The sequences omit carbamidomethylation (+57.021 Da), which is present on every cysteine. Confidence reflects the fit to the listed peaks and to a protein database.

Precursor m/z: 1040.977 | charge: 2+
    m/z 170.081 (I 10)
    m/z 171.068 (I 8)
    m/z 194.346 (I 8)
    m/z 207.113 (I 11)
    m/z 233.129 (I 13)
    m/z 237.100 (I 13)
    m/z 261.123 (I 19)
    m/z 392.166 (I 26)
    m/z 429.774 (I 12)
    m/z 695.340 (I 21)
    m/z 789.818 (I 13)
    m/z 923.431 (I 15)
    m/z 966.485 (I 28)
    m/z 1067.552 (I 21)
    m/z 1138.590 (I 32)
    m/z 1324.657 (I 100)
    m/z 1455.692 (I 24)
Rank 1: YAMPYMWATTGIGYNVDK 0.90
Modified residues: none
Formula: C96H137N21O27S2
Order taken from the database: Y1-Y5, T10-I12, G13-K18
Peak identities: 695.340 -> y6 | 966.485 -> y9 +TGI | 1067.552 -> y10 +T | 1138.590 -> y11 +A | 1324.657 -> y12 +W | 1455.692 -> y13 +M | 207.113 -> a2 | 233.129 -> internal PY-28 | 261.123 -> internal PY | 392.166 -> internal MPY

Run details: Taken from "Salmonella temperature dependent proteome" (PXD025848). Sample organism: Salmonella enterica subsp. enterica serovar Typhimurium str. 14028S. Experimental condition: strain: 14028s (NCTC 12023); genotype: wild type; material: whole cell lysate; treatment: growth temperature 20 °C; medium: LB medium. Proteins were subjected to digestion with trypsin. MS/MS acquired on Q Exactive.